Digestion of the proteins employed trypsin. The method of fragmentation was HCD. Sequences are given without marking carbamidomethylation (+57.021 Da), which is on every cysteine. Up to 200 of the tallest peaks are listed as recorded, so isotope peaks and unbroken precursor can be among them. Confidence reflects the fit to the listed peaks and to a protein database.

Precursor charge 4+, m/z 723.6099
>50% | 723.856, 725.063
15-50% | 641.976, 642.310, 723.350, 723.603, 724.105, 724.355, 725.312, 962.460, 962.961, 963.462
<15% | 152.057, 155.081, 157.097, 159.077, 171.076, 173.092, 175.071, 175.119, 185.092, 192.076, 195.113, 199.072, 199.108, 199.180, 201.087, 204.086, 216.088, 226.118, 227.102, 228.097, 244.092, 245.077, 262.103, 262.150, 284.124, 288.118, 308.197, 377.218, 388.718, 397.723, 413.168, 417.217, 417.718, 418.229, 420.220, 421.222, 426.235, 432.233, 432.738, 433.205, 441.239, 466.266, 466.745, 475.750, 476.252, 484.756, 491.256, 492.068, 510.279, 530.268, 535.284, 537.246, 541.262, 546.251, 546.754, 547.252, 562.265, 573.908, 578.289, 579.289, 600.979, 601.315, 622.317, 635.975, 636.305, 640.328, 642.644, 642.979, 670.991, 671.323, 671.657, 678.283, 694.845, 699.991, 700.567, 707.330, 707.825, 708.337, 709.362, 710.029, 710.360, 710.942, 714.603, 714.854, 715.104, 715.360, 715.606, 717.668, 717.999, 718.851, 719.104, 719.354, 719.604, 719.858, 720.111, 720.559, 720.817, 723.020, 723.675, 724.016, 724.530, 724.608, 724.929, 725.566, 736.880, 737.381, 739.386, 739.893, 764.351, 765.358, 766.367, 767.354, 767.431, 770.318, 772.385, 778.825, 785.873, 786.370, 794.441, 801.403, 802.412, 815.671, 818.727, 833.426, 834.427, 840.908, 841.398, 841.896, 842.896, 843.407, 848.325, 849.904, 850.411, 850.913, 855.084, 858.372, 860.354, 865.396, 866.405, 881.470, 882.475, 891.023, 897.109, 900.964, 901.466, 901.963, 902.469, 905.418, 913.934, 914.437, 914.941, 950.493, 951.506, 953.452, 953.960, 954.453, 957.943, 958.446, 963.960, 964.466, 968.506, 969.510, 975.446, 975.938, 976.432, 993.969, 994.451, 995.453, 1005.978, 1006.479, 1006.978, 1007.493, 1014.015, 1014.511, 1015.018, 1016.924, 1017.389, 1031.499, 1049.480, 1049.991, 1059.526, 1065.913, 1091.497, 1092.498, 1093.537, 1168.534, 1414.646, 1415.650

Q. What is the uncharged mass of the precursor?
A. 2890.410 Da [(m/z − 1.00728) × 4].

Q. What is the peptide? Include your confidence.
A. AEKPPLSASSPQQRPPEPETGESAGTSR (very high, 99%)

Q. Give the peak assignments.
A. 723.856 = prec^4 isotope, 723.603 = prec^4, 724.105 = prec^4 2nd isotope, 962.961 = y18^2 isotope, 962.460 = y18^2, 642.310 = y18^3 isotope, 724.355 = prec^4 3rd isotope, 641.976 = y18^3, 963.462 = y18^2 2nd isotope, 642.644 = y18^3 2nd isotope, 578.289 = y6, 719.354 = prec-17^4, 865.396 = y9, 968.506 = b10, 764.351 = y8, 900.964 = b17^2, 546.251 = y11^2, 420.220 = y4, 475.750 = b10-18^2, 719.104 = prec-18^4, 719.604 = prec-17^4 isotope, 913.934 = y17^2, 901.466 = b17^2 isotope, 963.960 = y18^2 3rd isotope, 849.904 = y16^2, 491.256 = y5, 1091.497 = y11, 969.510 = b10 isotope, 719.858 = prec-17^4 2nd isotope, 901.963 = b17^2 2nd isotope, 546.754 = y11^2 isotope, 850.411 = y16^2 isotope, 1005.978 = y19^2, 914.437 = y17^2 isotope, 476.252 = b10-18^2 isotope, 707.330 = y7, 866.405 = y9 isotope, 227.102 = internal PE, 432.233 = b9-18^2, 1014.511 = b19^2 isotope, 226.118 = internal PQ, 953.452 = y18-18^2, 579.289 = y6 isotope, 671.657 = y19^3 2nd isotope, 786.370 = y15^2 isotope, 785.873 = y15^2, 710.360 = b20^3 isotope, 670.991 = y19^3, 671.323 = y19^3 isotope, 159.077 = internal SA, 1015.018 = b19^2 2nd isotope, 1092.498 = y11 isotope, 484.756 = b10^2, 855.084 = y25^3, 841.896 = y16-17^2 isotope, 173.092 = a2, 954.453 = y18-18^2 2nd isotope, 765.358 = y8 isotope, 201.087 = b2, 710.029 = b20^3, 1006.479 = y19^2 isotope, 642.979 = y18^3 3rd isotope, 881.470 = b9, 1414.646 = y14, 441.239 = b9^2, 914.941 = y17^2 2nd isotope, 537.246 = y11-18^2, 1014.015 = b19^2, 600.979 = b17^3, 699.991 = y20^3, 841.398 = y16-17^2, 850.913 = y16^2 2nd isotope, 547.252 = y11^2 2nd isotope, 950.493 = b10-18, 794.441 = b8, 175.119 = y1, 421.222 = y4 isotope, 739.893 = b14^2 isotope, 882.475 = b9 isotope, 902.469 = b17^2 3rd isotope, 195.113 = internal PP, 905.418 = y17-17^2, 199.108 = internal PE-28, 995.453 = y10 isotope, 510.279 = internal PQQR, 466.266 = internal PPLSA, 708.337 = y7 isotope, 953.960 = y18-18^2 isotope, 994.451 = y10, 308.197 = internal PPL, 185.092 = internal SP, 262.150 = y2, 397.723 = b8^2, 157.097 = internal SP-28, 433.205 = y9^2, 720.111 = prec-17^4 3rd isotope, 175.071 = internal SS, 601.315 = b17^3 isotope, 1006.978 = y19^2 2nd isotope, 739.386 = b14^2, 766.367 = y8 2nd isotope, 288.118 = internal ETG, 432.738 = b9-18^2 isotope, 388.718 = b8-18^2, 1415.650 = y14 isotope, 426.235 = b4